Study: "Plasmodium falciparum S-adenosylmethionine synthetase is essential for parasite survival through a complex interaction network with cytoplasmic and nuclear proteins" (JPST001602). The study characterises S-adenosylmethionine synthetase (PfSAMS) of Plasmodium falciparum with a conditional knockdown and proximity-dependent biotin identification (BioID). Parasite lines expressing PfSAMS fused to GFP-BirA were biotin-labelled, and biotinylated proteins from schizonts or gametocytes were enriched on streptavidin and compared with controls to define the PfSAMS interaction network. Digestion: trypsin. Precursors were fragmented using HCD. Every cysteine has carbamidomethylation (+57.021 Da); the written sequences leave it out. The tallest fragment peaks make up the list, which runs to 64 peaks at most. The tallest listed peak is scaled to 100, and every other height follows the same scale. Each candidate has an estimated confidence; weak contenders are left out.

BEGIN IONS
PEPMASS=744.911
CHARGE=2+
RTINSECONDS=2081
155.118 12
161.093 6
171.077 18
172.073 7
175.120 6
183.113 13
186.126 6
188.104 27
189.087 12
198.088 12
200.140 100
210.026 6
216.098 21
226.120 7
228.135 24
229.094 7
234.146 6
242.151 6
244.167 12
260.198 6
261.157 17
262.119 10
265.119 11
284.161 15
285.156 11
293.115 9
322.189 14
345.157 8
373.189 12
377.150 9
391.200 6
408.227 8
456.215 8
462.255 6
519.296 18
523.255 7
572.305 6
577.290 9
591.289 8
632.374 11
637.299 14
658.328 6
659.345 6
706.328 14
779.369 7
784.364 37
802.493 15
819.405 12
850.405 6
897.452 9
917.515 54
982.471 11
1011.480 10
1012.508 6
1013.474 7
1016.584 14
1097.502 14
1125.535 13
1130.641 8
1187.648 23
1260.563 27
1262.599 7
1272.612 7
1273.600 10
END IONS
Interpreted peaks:
y2+ +LK: 260.198
y4+ +CV: 519.296
y5+ +I: 632.374
y7+ +GI: 802.493
y8+ +N(deam): 917.515
y9+ +V: 1016.584
y10+ +N: 1130.641
y11+ +G: 1187.648
b2+ +ST: 189.087
b6+: 572.305
b2-H2O+: 171.077
b3-H2O+: 284.161
b5-NH3+: 456.215
a2+: 161.093
internal IGN: 285.156
internal ICV: 373.189
Best hit: STIGNVN(deam)GIICVLK, 0.99
Mods: deamidation on N7
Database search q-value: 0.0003
Precursor neutral mass: 1487.807 Da